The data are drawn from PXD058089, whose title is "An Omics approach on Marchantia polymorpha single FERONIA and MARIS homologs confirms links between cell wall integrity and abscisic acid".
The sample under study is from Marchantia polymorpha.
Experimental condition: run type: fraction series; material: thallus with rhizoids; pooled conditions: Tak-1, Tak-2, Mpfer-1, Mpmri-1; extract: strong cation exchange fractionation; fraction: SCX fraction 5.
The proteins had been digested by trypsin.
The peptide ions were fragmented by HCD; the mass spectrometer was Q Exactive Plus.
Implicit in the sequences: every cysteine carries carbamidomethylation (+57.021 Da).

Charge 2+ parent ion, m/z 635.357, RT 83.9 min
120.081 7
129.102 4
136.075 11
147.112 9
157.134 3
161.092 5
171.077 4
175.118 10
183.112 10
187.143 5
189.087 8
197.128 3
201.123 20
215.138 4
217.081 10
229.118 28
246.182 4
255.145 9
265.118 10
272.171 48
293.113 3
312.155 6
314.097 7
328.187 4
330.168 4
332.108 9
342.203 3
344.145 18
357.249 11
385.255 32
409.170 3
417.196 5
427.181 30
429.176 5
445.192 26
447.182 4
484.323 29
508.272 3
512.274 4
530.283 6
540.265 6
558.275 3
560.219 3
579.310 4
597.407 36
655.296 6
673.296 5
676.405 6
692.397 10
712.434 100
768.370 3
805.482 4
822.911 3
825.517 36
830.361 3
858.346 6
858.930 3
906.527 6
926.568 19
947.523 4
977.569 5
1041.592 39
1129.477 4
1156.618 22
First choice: LDDTIDLVIPR
Confidence in the match: almost certain, 99%
Share of listed intensity explained: 78%
Bonds covered: 10 of 10
Observed mass: 1268.699 Da
Annotated peaks:
175.118,y1
272.171,y2
385.255,y3
484.323,y4
597.407,y5
712.434,y6
825.517,y7
926.568,y8
1041.592,y9
1156.618,y10
229.118,b2
344.145,b3
445.192,b4
558.275,b5
673.296,b6
255.145,y2-NH3
427.181,b4-H2O
540.265,b5-H2O
655.296,b6-H2O
768.370,b7-H2O
201.123,a2
417.196,a4
530.283,a5
187.143,int(TI-CO)
189.087,int(DT-CO)
197.128,int(TI-H2O)
215.138,int(TI)
217.081,int(DT)
312.155,int(DTI-H2O)
314.097,int(DDT-H2O)
328.187,int(DLV)
330.168,int(DTI)
332.108,int(DDT)
342.203,int(IDL)